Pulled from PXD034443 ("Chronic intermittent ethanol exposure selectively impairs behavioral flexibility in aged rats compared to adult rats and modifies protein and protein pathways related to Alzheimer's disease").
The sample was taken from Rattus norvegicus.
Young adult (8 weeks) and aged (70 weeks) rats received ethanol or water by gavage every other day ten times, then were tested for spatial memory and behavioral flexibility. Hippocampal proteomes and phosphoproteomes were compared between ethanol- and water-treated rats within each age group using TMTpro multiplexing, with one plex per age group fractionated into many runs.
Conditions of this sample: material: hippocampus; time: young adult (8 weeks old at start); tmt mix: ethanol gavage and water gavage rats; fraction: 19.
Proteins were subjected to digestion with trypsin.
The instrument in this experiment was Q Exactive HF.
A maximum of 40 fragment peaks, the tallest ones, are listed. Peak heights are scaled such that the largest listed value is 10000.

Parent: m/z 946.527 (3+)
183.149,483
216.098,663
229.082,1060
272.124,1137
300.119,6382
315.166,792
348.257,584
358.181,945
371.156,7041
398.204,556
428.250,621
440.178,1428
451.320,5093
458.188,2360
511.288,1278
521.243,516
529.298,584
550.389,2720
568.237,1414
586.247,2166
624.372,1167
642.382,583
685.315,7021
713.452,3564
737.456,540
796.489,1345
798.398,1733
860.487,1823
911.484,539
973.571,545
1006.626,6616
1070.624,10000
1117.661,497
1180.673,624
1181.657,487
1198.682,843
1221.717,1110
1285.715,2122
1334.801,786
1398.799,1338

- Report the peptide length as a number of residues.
  24 residues.

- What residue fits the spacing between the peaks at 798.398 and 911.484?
  A difference of 113.086 is observed; it matches leucine or isoleucine (L/I), residue mass 113.084.

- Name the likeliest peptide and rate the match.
  - (+42.01)-ADAASQVLLGSGLTILSQPLM(+15.99)YVK(+304.21) | very high, 99%

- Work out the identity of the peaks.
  {"y6": 1070.624, "b4": 371.156, "b7": 685.315, "y6-CH4SO": 1006.626, "b3": 300.119, "y1": 451.320, "y3": 713.452, "y2": 550.389, "b5": 458.188, "b6": 586.247, "y8": 1285.715, "y4": 860.487, "b8": 798.398, "b5-H2O": 440.178, "b6-H2O": 568.237, "y4-CH4SO": 796.489, "y9": 1398.799, "a3": 272.124, "y8-CH4SO": 1221.717, "b2": 229.082, "int PLM(+15.99)": 358.181, "y7": 1198.682, "int SQV": 315.166, "y9-CH4SO": 1334.801, "int SQ": 216.098, "int SQVL": 428.250, "y5": 973.571, "b9": 911.484, "int PLM(+15.99)Y": 521.243, "y18-H2O^2+": 1117.661, "y7-NH3": 1181.657}

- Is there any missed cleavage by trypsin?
  None.